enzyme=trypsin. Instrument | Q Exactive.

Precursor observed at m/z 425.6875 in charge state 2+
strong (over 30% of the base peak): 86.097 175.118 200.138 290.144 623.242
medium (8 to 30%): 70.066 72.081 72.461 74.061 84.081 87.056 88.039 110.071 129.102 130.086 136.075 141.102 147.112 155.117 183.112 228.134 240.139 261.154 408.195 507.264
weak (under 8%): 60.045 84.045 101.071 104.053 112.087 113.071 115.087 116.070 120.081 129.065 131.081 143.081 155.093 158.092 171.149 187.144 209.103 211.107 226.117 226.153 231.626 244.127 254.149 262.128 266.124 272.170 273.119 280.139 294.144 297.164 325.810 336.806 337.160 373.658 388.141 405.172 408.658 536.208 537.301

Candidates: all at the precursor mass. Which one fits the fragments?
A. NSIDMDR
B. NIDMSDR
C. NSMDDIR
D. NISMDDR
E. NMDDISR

The peptide is NISMDDR (D). Matched b and y ions by option: 3 for A, 4 for B, 1 for C, 6 for D and 1 for E.

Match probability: 0.99
Fragment matches: y1 = 175.118 | y2 = 290.144 | y3 = 405.172 | y4 = 536.208 | y5 = 623.242 | b2 = 228.134 | y1-NH3 = 158.092 | y2-NH3 = 273.119 | y3-NH3 = 388.141 | b2-NH3 = 211.107 | a1 = 87.056 | a2 = 200.138 | immonium S = 60.045 | immonium L/I = 86.097 | immonium D = 88.039 | immonium M = 104.053 | immonium R-NH3 = 112.087